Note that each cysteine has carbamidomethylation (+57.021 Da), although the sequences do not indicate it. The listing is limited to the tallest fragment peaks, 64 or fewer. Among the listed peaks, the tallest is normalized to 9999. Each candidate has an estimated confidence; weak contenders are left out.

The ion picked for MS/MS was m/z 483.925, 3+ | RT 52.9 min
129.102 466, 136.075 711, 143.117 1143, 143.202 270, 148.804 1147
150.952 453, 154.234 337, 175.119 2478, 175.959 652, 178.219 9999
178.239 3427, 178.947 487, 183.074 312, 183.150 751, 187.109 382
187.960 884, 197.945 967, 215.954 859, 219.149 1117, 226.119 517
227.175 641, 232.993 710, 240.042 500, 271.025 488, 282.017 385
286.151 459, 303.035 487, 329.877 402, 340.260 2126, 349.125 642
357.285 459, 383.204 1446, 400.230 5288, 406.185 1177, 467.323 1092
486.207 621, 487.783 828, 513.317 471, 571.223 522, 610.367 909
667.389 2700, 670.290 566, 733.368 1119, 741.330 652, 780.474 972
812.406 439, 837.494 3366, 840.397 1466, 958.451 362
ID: VFNDHGLGPIPQR
Certainty: confident, 99%
Elemental formula: C65H100N20O18
Theoretical neutral mass: 1448.7524 Da
Explained intensity: 38%
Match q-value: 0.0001
Measured neutral mass: 1448.753 Da
Stretches of unproven order: V1-D4, P11-Q12
Peak identities:
129.102 466 <unassigned>, 136.075 711 <unassigned>, 143.117 1143 <unassigned>, 143.202 270 <unassigned>, 148.804 1147 <unassigned>
150.952 453 <unassigned>, 154.234 337 <unassigned>, 175.119 2478 <y1>, 175.959 652 <unassigned>, 178.219 9999 <unassigned>
178.239 3427 <unassigned>, 178.947 487 <unassigned>, 183.074 312 <unassigned>, 183.150 751 <unassigned>, 187.109 382 <unassigned>
187.960 884 <unassigned>, 197.945 967 <unassigned>, 215.954 859 <unassigned>, 219.149 1117 <a2>, 226.119 517 <unassigned>
227.175 641 <unassigned>, 232.993 710 <unassigned>, 240.042 500 <unassigned>, 271.025 488 <unassigned>, 282.017 385 <unassigned>
286.151 459 <y2-17>, 303.035 487 <unassigned>, 329.877 402 <unassigned>, 340.260 2126 <unassigned>, 349.125 642 <unassigned>
357.285 459 <unassigned>, 383.204 1446 <y3-17>, 400.230 5288 <y3>, 406.185 1177 <unassigned>, 467.323 1092 <unassigned>
486.207 621 <unassigned>, 487.783 828 <y9^2>, 513.317 471 <y4>, 571.223 522 <unassigned>, 610.367 909 <y5>
667.389 2700 <y6>, 670.290 566 <b6>, 733.368 1119 <unassigned>, 741.330 652 <unassigned>, 780.474 972 <y7>
812.406 439 <a8>, 837.494 3366 <y8>, 840.397 1466 <b8>, 958.451 362 <unassigned>

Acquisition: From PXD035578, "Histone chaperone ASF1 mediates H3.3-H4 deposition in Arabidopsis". The sample material stems from Arabidopsis thaliana. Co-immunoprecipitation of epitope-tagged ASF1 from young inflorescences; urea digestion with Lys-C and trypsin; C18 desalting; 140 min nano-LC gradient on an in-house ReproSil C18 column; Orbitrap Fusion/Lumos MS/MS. Sample conditions: strain: Col-0; method: IP-MS, 140 min gradient, Orbitrap. Digest: trypsin. These are HCD spectra.